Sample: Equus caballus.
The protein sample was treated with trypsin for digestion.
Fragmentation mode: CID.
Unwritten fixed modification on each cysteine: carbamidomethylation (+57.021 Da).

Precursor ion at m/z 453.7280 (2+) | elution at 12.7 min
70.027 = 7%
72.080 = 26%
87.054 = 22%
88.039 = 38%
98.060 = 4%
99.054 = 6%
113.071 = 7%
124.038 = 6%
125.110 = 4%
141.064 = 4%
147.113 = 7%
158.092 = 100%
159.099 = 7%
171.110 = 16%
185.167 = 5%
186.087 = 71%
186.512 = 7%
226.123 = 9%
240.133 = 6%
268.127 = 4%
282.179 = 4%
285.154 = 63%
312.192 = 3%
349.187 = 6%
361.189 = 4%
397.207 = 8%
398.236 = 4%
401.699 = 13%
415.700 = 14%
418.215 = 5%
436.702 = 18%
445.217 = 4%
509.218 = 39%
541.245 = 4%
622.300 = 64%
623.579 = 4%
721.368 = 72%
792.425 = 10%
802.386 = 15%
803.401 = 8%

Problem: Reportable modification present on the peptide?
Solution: No, nothing to report.

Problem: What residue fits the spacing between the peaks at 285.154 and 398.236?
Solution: The interval measures 113.082 and matches leucine or isoleucine (L/I), residue mass 113.084.

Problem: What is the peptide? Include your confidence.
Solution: NAVICAMK
How sure: 99%

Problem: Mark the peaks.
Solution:
147.113,y1
349.187,y3
509.218,y4
622.300,y5
721.368,y6
361.189,y6++
186.087,b2
285.154,b3
398.236,b4
268.127,b3-NH3
541.245,b5-NH3
87.054,a1
158.092,a2
445.217,p-NH3++
171.110,int. AV
72.080,imm. V

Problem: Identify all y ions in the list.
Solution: y1, y3, y4, y5 and y6.

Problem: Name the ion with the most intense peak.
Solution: Assignment for m/z 158.092: a2, i.e. the first 2 residues (NA), charge 1+, minus CO.

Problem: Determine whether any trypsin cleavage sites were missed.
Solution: No missed sites.